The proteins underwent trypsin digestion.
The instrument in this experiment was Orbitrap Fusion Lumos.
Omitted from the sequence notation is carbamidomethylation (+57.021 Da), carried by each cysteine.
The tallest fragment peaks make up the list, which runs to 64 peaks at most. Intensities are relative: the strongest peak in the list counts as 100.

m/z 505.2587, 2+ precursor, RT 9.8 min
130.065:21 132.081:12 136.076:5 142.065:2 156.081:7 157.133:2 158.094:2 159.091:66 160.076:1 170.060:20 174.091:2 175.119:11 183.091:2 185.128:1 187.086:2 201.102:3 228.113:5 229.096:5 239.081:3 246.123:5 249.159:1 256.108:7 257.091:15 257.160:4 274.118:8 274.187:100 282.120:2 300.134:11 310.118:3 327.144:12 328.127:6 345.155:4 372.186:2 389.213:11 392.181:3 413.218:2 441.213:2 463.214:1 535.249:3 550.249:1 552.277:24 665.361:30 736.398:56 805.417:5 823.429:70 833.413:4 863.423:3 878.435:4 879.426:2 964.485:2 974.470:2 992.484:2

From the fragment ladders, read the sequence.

Precursor m/z = 505.2587, charge = 2+, neutral mass = 1008.503 Da.

y series read C-terminus first; origin at water plus a proton (19.018):
y1 175.119: +156.101 = R
y2 274.187: +99.068 = V
y3 389.213: +115.026 = D
y4 552.277: +163.064 = Y
y5 665.361: +113.084 = L/I
y6 736.398: +71.037 = A
y7 823.429: +87.031 = S
Taking the last y ion from MH+ leaves 186.08 = W

From a start of one proton (1.007), the b ions read from the N-terminal end:
b2 274.118: +273.111 = a gap, perhaps C(+57.02) + L/I, or S + W
b3 345.155: +71.037 = A

Result: WSALYDVR, 1008.503 Da (calculated). The masses do not tell L from I, so that choice is not read from the ladders.

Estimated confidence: very high
Assignments:
* 136.076 = imm Y
* 157.133 = AL-CO internal
* 158.094 = y1-NH3
* 159.091 = imm W
* 175.119 = y1
* 185.128 = AL internal
* 246.123 = a2
* 256.108 = b2-H2O
* 257.160 = y2-NH3
* 274.118 = b2
* 274.187 = y2
* 327.144 = b3-H2O
* 345.155 = b3
* 372.186 = y3-NH3
* 389.213 = y3
* 392.181 = LYD internal
* 535.249 = y4-NH3
* 552.277 = y4
* 665.361 = y5
* 736.398 = y6
* 805.417 = y7-H2O
* 823.429 = y7